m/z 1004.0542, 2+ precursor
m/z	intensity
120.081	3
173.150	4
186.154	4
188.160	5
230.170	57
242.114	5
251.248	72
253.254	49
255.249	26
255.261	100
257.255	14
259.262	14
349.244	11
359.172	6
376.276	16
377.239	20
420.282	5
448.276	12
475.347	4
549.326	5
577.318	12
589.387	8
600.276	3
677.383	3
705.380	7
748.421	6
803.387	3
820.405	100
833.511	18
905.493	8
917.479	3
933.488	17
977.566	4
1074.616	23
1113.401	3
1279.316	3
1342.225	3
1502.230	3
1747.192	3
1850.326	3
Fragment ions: 376.276 y_1 +K[TMT6plex], 475.347 y_2 +V, 589.387 y_3 +N, 833.511 y_5 +PF, 977.566 y_7 +GS, 1074.616 y_8 +P, 377.239 b_1 +[TMT6plex]-F, 448.276 b_2 +A, 577.318 b_3 +E, 705.380 b_4 +Q, 820.405 b_5 +D, 933.488 b_6 +I, 803.387 b_5-NH3, 349.244 a_1, 420.282 a_2, 549.326 a_3, 677.383 a_4, 905.493 a_6, 242.114 int. PGS, 359.172 int. PFN, 600.276 int. PGSPFN, 120.081 immonium F, 230.170 cleaved tag
ID: [TMT6plex]-FAEQDIPGSPFNVK[TMT6plex]
How sure: almost certain
Mods: a TMT 6/10/11-plex tag on the N-terminus and a TMT 6/10/11-plex tag on K14
Molecular formula: C87[13C]8H145N19[15N]2O26
Calculated monoisotopic mass: 2006.0879 Da
Error: +3.0 ppm
Matched intensity: 53%
Cleavages seen: 11 of 13
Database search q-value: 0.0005
Protein match: Calponin-homology (CH) domain-containing protein (MGAL_10B092334B, A0A8B6CEG0)
Location: 1559-1572
Residues whose order the peaks leave open: G8-S9, P10-F11

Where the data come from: Species sampled: Mytilus galloprovincialis. Recorded for this sample: run type: fraction series; material: hemocytes; tmt mix: 5 control and 5 Vibrio splendidus infected pools; fraction: high pH fraction 6. Proteins were cut into peptides with trypsin. Instrument = LTQ Orbitrap Elite.